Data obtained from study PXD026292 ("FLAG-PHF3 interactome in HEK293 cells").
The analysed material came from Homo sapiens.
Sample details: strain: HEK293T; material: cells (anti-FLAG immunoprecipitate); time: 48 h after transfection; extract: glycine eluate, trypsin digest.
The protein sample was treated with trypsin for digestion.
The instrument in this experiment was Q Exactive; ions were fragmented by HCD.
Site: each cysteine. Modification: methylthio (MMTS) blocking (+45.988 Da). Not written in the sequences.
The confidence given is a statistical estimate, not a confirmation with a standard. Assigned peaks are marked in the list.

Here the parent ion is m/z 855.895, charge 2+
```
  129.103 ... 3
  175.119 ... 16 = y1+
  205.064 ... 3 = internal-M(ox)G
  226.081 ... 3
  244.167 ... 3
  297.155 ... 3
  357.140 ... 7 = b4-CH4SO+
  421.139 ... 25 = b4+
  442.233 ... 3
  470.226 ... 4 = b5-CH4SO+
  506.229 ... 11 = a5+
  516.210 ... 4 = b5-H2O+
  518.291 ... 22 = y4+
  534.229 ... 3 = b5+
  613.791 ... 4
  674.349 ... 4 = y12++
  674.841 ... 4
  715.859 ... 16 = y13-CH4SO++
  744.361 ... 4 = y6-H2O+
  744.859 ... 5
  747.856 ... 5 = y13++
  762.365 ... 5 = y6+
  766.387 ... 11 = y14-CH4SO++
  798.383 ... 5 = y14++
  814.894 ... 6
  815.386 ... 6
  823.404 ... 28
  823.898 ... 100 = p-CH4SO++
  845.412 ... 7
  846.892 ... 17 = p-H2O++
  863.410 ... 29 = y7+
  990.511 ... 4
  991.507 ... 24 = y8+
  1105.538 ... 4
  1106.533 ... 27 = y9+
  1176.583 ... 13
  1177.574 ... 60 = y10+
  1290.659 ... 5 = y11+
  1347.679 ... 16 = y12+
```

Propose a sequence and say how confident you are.
DTM(ox)GIADKTEN(deam)TLER
Confidence in the match: 0.98
Competing matches: none

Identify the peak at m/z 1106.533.
You are looking at y9+ at m/z 1106.533, which corresponds to the last 9 residues (DKTENTLER), charge 1+.

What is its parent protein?
PHD finger protein 3 (PHF3, Q92576), residues 379 to 393.

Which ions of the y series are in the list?
y1, y4, y6, y7, y8, y9, y10, y11, y12, y13 and y14.

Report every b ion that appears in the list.
b4 and b5.